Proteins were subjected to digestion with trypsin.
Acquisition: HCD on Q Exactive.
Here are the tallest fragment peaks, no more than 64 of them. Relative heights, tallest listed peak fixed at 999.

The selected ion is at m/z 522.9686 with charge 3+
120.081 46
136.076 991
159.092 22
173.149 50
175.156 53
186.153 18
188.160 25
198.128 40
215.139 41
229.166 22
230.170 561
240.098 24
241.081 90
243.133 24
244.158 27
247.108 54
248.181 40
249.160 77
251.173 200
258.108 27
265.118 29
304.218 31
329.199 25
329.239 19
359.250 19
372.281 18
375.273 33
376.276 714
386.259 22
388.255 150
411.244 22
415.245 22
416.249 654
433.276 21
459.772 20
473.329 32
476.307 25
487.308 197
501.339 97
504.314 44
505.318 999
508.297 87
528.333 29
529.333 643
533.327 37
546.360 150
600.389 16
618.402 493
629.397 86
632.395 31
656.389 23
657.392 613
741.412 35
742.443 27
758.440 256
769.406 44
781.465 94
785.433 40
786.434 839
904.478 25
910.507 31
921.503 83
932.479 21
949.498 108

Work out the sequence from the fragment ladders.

The neutral mass of the precursor (m/z 522.9686, 3+) is 1565.884 Da.

The y ions, taken from the C-terminus, build up from water plus a proton (19.018):
y1 376.276: +357.258 = K(+229.16)
y2 505.318: +129.042 = E
y3 618.402: +113.084 = L/I
y4 781.465: +163.063 = Y
y5 910.507: +129.042 = E
Whole peptide (MH+) minus the last y ion: 656.38 = a gap (residues unknown)

b series, N-terminal end first, starting from the mass of a proton (1.007):
b1 416.249: +415.242 = W with the terminal +229.16
b2 529.333: +113.084 = L/I
b3 657.392: +128.059 = Q
b4 786.434: +129.042 = E
b5 949.498: +163.064 = Y
End of the b ladder to MH+ - H2O: 599.38 = a gap (residues unknown)

[TMT6plex]-WIQEYLEK[TMT6plex], calculated mass 1565.886 Da, is the peptide that was matched. The masses do not tell L from I, so that choice is not read from the ladders.

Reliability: near certain
Ion assignments: immonium Y at 136.076 | immonium W at 159.092 | int(LE-CO) at 215.139 | intact tag at 230.170 | int(QE-H2O) at 240.098 | int(LE) at 243.133 | y2-H2O++ at 244.158 | int(QE) at 258.108 | y1-NH3+ at 359.250 | y1+ at 376.276 | a1+ at 388.255 | b1+ at 416.249 | y2-H2O+ at 487.308 | a2+ at 501.339 | y2+ at 505.318 | b2+ at 529.333 | y3-H2O+ at 600.389 | y3+ at 618.402 | a3+ at 629.397 | b3+ at 657.392 | a4+ at 758.440 | b4-NH3+ at 769.406 | y4+ at 781.465 | b4+ at 786.434 | y5+ at 910.507 | a5+ at 921.503 | b5-NH3+ at 932.479 | b5+ at 949.498